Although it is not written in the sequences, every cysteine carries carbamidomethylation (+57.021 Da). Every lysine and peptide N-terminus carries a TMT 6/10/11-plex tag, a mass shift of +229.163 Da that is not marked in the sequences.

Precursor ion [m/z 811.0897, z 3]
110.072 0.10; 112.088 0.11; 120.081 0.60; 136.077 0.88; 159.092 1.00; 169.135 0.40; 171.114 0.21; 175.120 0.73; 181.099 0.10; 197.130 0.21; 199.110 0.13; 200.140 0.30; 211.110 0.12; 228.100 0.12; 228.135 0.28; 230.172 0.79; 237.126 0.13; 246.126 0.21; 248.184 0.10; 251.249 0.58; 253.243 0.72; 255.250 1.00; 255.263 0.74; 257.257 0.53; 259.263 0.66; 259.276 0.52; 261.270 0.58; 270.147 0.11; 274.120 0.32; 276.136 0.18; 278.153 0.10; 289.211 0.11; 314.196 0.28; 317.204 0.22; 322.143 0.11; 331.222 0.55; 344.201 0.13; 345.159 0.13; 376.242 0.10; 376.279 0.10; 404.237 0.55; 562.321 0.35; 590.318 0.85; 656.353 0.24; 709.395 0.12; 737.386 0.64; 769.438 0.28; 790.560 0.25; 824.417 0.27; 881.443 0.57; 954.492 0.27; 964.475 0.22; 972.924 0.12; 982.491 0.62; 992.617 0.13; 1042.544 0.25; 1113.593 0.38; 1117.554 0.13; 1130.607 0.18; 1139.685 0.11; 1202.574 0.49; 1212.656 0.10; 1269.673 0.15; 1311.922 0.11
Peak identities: 112.088 -> immonium R-NH3 | 120.081 -> immonium F | 136.077 -> immonium Y | 159.092 -> immonium W | 171.114 -> internal VA | 175.120 -> y1 | 200.140 -> internal IN-CO | 228.135 -> internal IN | 230.172 -> tag ion | 246.126 -> internal SW-CO | 274.120 -> internal SW | 289.211 -> a1 | 314.196 -> y2-NH3 | 317.204 -> b1 | 322.143 -> internal GTY | 331.222 -> y2 | 345.159 -> internal ASW | 376.242 -> a2 | 404.237 -> b2 | 562.321 -> a3 | 590.318 -> b3 | 656.353 -> y5-NH3 | 709.395 -> a4 | 737.386 -> b4 | 769.438 -> y6-NH3 | 824.417 -> b5 | 881.443 -> b6 | 954.492 -> a7 | 964.475 -> b7-H2O | 982.491 -> b7 | 1042.544 -> y8-NH3 | 1113.593 -> y9-NH3 | 1130.607 -> y9 | 1202.574 -> b9 | 1212.656 -> y10-NH3 | 1269.673 -> y11-NH3
Interpretation: SSWFSGTYGVASWLINDRR
Est. probability: 0.99
Molecular formula: C108[13C]4H164N29[15N]O31 | Precursor error: +7.8 ppm | Matched intensity: 62% | Protein: Uncharacterized protein (MGAL_10B016888, A0A8B6EW25) | Species: Mytilus galloprovincialis

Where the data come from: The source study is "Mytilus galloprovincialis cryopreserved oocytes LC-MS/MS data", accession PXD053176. The sample analysed here came from Mytilus galloprovincialis. Sample conditions: material: oocytes; multiplexed conditions: seawater control, DMSO 1.5 M, ethylene glycol 1.5 M, each cryoprotectant with flash freezing or monitored slow freezing; fraction: 8. The peptides result from digestion with trypsin. Instrument for these spectra: LTQ Orbitrap Elite.